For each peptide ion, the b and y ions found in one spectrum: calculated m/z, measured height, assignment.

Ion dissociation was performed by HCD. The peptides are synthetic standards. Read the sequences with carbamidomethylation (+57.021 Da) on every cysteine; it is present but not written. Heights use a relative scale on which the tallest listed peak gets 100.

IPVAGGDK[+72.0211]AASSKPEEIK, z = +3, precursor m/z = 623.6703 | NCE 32
147.113 Th, 100 "y1"
530.288 Th, 86 "y10++"
780.399 Th, 77 "y15++"
211.144 Th, 33 "b2"
829.933 Th, 29 "y16++"
260.197 Th, 15 "y2"
744.881 Th, 14 "y14++"
830.462 Th, 13 "y7"
917.494 Th, 10 "y8"
805.407 Th, 9 "b16++"
878.460 Th, 8 "y17++"
687.859 Th, 7 "y12++"
881.473 Th, 4 "b9"
610.320 Th, 3 "b7"
630.346 Th, 2 "y11++"
743.430 Th, 2 "y6"
494.769 Th, 2 "y9++"
438.271 Th, 1 "b5"
1488.754 Th, 1 "y14"

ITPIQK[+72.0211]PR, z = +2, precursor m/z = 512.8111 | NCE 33
810.483 Th, 100 "y6"
600.346 Th, 84 "y4"
405.745 Th, 72 "y6++"
713.430 Th, 33 "y5"
272.172 Th, 18 "y2"
472.288 Th, 17 "y3"
215.139 Th, 15 "b2"
175.119 Th, 7 "y1"
456.269 Th, 5 "y7++"
911.531 Th, 2 "y7"
357.219 Th, 2 "y5++"
300.677 Th, 1 "y4++"
312.192 Th, 1 "b3"

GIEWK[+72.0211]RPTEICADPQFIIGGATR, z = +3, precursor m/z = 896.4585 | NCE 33
1059.595 Th, 100 "y10"
834.483 Th, 47 "y8"
574.331 Th, 44 "y6"
461.247 Th, 39 "y5"
687.415 Th, 37 "y7"
1169.595 Th, 23 "b9"
530.301 Th, 18 "y10++"
842.452 Th, 15 "b6"
962.542 Th, 14 "y9"
171.113 Th, 14 "b2"
1174.621 Th, 13 "y11"
1282.679 Th, 13 "b10"
175.119 Th, 10 "y1"
1245.659 Th, 9 "y12"
300.155 Th, 6 "b3"
404.225 Th, 6 "y4"
276.167 Th, 4 "y2"
1040.552 Th, 4 "b8"
585.301 Th, 3 "b9++"
641.843 Th, 2 "b10++"
486.235 Th, 2 "b4"
1171.086 Th, 2 "b20++"
686.351 Th, 2 "b5"
347.204 Th, 1 "y3"
520.780 Th, 1 "b8++"

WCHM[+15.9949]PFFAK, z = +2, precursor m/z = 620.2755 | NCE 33
147.113 Th, 100 "y1"
609.340 Th, 91 "y5"
218.150 Th, 58 "y2"
365.218 Th, 34 "y3"
447.221 Th, 24 "y7++"
756.375 Th, 20 "y6"
893.434 Th, 20 "y7"

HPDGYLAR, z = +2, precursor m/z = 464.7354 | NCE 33
359.240 Th, 100 "y3"
175.119 Th, 54 "y1"
246.156 Th, 46 "y2"
350.146 Th, 9 "b3"
570.231 Th, 6 "b5"
683.315 Th, 2 "b6"
694.352 Th, 2 "y6"
235.119 Th, 2 "b2"

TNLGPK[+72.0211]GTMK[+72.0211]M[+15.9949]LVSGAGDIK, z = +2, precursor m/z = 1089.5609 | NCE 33
216.098 Th, 100 "b2"
260.197 Th, 67 "y2"
647.336 Th, 51 "y7"
147.113 Th, 36 "y1"
329.182 Th, 22 "b3"
560.304 Th, 21 "y6"
746.404 Th, 19 "y8"
386.203 Th, 12 "b4"
432.245 Th, 11 "y4"
1006.524 Th, 8 "y10"
503.282 Th, 7 "y5"
375.224 Th, 6 "y3"